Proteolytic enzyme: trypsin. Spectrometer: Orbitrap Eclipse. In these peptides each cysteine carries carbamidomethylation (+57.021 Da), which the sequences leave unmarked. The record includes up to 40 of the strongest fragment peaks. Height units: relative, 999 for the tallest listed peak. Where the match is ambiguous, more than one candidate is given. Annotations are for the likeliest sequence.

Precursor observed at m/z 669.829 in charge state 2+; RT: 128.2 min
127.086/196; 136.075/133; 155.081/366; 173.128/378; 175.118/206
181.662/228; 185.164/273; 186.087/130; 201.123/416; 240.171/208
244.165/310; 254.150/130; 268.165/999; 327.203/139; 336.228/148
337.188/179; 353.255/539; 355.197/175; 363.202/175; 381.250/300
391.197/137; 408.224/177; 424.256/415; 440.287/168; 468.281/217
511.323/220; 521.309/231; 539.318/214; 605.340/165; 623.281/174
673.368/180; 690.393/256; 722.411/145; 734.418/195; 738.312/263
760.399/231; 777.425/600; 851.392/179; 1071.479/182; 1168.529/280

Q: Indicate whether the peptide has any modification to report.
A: The answer is no.

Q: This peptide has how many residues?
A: Number of residues: 12.

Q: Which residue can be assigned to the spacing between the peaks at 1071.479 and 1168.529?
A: The separation is 97.050, consistent with proline (P) at residue mass 97.053.

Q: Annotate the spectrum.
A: 175.118 [y1 +R] | 623.281 [y5] | 738.312 [y6 +D] | 851.392 [y7 +I] | 1071.479 [y9 +GY] | 1168.529 [y10 +P] | 268.165 [b3 +VAP] | 240.171 [a3] | 136.075 [imm. Y]

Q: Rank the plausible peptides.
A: {"VAPGYIDTDMTR": 0.90}

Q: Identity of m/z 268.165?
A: The signal at m/z 268.165 corresponds to b3, namely the first 3 residues (VAP), charge 1+.

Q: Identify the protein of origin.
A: 3-oxoacyl-[acyl-carrier-protein] reductase MabA (mabA, P9WGT3), residues 181 to 192.

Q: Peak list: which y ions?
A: y1, y5, y6, y7, y9 and y10.